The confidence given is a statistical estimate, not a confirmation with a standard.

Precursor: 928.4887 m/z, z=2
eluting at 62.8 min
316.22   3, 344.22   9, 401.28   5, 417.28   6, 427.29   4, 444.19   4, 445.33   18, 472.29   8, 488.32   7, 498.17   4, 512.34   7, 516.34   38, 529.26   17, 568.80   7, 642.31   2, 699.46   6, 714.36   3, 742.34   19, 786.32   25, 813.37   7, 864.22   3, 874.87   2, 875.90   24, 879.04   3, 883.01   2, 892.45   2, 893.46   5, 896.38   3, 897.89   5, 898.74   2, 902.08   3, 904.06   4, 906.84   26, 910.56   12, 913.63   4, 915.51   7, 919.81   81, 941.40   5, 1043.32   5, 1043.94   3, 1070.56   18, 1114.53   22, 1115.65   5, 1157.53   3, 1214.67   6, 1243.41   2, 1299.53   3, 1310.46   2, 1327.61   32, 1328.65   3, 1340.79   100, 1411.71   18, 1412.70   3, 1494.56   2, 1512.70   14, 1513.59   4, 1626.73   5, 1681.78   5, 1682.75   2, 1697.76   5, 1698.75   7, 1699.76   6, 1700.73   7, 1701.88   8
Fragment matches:
529.26	y5
642.31	y6
699.46	y7
786.32	y8
915.51	y9
1114.53	y11
1340.79	y13
1411.71	y14
1512.70	y15
344.22	b1
445.33	b2
516.34	b3
742.34	b5
813.37	b6
941.40	b7
1070.56	b8
1157.53	b9
1214.67	b10
1327.61	b11
1681.78	b15
512.34	y5-17
427.29	b2-18
498.17	b3-18
316.22	a1
417.28	a2
488.32	a3
714.36	a5
919.81	parent-18^2
1115.65	y11 isotope
1328.65	b11 isotope
1412.70	y14 isotope
1513.59	y15 isotope
1682.75	b15 isotope
Leading candidate: [TMT6plex]-NTAPEAQESGLPSGLR
Certainty: 0.99
Chemical formula: C75[13C]4H131N22[15N]O28 | Calculated mass: 1854.9638 Da | Precursor error: -0.5 ppm | Bonds covered: 11 of 15 | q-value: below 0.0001 | Species: Mus musculus | Order not fixed by the main ion series: P4-E5, P12-L15

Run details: In terms of species, the sample is from Mus musculus. Protease used: trypsin. Fragmentation: CID. Fragment masses are of low resolution, good to about 0.5 m/z.